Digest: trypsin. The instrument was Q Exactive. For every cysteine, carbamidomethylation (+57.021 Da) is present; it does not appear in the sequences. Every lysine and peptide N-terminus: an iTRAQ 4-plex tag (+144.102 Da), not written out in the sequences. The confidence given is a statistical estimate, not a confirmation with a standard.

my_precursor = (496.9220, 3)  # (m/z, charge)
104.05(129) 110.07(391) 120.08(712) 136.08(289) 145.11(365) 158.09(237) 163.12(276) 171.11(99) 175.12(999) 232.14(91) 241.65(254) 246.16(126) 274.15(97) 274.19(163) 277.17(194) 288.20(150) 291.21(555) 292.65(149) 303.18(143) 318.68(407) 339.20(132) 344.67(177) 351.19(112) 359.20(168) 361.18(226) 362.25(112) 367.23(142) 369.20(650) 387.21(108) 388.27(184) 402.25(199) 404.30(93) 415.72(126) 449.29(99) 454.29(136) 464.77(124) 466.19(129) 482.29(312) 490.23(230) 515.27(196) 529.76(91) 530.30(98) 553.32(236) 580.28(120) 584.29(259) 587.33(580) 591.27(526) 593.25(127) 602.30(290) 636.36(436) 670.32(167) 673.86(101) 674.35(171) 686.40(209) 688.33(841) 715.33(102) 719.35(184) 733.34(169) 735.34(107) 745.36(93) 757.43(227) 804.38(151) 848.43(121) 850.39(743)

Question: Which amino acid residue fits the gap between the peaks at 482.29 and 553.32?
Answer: The residue matching the gap of 71.03 is alanine (A), residue mass 71.04.

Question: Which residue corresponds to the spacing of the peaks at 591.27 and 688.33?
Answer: Gap of 97.06 observed, consistent with residue mass 97.05 for proline (P).

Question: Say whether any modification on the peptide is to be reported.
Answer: No, there is none to report.

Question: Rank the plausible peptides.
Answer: SHLATFPTEADR
Posterior probability: 0.99
Other candidates: none close

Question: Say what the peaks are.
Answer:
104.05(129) [n/a] 110.07(391) [immonium H] 120.08(712) [immonium F] 136.08(289) [n/a] 145.11(365) [intact tag] 158.09(237) [y1-NH3] 163.12(276) [n/a] 171.11(99) [n/a] 175.12(999) [y1] 232.14(91) [b1] 241.65(254) [b3++] 246.16(126) [n/a] 274.15(97) [n/a] 274.19(163) [n/a] 277.17(194) [b4++] 288.20(150) [n/a] 291.21(555) [n/a] 292.65(149) [n/a] 303.18(143) [n/a] 318.68(407) [b5-H2O++] 339.20(132) [n/a] 344.67(177) [y6++] 351.19(112) [b2-H2O] 359.20(168) [n/a] 361.18(226) [y3] 362.25(112) [n/a] 367.23(142) [n/a] 369.20(650) [b2] 387.21(108) [n/a] 388.27(184) [n/a] 402.25(199) [n/a] 404.30(93) [n/a] 415.72(126) [n/a] 449.29(99) [n/a] 454.29(136) [a3] 464.77(124) [n/a] 466.19(129) [n/a] 482.29(312) [b3] 490.23(230) [y4] 515.27(196) [n/a] 529.76(91) [n/a] 530.30(98) [n/a] 553.32(236) [b4] 580.28(120) [n/a] 584.29(259) [n/a] 587.33(580) [n/a] 591.27(526) [y5] 593.25(127) [n/a] 602.30(290) [n/a] 636.36(436) [b5-H2O] 670.32(167) [y6-H2O] 673.86(101) [n/a] 674.35(171) [n/a] 686.40(209) [n/a] 688.33(841) [y6] 715.33(102) [n/a] 719.35(184) [n/a] 733.34(169) [n/a] 735.34(107) [n/a] 745.36(93) [n/a] 757.43(227) [n/a] 804.38(151) [n/a] 848.43(121) [n/a] 850.39(743) [n/a]

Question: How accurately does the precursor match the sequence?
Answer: Error in ppm: -3.3 (calculated m/z 496.9236).